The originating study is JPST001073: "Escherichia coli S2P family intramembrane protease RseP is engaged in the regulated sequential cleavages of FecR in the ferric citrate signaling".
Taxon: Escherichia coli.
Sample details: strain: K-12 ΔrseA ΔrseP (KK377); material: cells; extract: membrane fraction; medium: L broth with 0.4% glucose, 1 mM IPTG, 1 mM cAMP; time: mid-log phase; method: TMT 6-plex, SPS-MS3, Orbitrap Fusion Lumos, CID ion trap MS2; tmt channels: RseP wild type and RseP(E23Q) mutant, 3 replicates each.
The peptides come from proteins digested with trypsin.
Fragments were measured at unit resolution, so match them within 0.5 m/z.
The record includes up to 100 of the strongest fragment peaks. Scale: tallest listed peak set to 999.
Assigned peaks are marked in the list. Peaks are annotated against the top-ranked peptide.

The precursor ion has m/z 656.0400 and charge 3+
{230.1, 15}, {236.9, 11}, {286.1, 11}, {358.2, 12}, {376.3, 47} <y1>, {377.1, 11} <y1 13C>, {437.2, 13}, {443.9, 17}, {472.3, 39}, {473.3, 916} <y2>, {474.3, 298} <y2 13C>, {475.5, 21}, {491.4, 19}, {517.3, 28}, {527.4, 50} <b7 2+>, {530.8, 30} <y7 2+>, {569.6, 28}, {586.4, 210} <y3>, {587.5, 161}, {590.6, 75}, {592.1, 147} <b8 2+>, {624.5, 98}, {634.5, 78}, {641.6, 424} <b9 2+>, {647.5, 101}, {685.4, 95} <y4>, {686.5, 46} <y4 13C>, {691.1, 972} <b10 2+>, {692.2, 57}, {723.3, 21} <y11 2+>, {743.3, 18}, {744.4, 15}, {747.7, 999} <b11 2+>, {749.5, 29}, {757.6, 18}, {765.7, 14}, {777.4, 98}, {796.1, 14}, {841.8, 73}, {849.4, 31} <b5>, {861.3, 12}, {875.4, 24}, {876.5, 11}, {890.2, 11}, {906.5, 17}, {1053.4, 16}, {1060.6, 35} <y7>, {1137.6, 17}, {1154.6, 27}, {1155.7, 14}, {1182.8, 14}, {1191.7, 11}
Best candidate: [TMT6plex]-QYEAQGFEVVIPK[TMT6plex]
Estimated confidence: very high, 99%
Chemical formula: C86[13C]8H146N18[15N]2O25
Theoretical neutral mass: 1965.0977 Da
Mass error: +0.2 ppm
Bonds covered: 9 of 12
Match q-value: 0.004
Source protein: Thiosulfate-binding protein (cysP, P16700)
Observed mass: 1965.098 Da